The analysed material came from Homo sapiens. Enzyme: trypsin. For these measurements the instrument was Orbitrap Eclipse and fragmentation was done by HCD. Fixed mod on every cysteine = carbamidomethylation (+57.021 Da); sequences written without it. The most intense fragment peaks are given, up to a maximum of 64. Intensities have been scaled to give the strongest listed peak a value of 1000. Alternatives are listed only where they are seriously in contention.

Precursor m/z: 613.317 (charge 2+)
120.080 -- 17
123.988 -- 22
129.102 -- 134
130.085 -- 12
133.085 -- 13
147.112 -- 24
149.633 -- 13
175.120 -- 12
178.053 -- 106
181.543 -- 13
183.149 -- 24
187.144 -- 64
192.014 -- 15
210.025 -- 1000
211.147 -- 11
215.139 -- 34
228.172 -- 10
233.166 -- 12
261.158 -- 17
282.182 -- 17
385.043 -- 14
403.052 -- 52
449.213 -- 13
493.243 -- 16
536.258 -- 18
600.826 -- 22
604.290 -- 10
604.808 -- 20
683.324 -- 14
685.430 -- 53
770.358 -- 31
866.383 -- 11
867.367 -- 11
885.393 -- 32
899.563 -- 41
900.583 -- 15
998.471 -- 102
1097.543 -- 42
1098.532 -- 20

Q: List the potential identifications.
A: KVLDSFSNGMK
Confidence in the match: high, 99%
Other contenders: none found

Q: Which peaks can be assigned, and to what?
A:
m/z 147.112: y1
m/z 449.213: y4
m/z 536.258: y5
m/z 683.324: y6
m/z 770.358: y7
m/z 885.393: y8
m/z 998.471: y9
m/z 1097.543: y10
m/z 228.172: b2
m/z 130.085: y1-NH3
m/z 867.367: y8-H2O
m/z 211.147: b2-NH3
m/z 604.808: precursor-NH3(2+)
m/z 120.080: imm(F)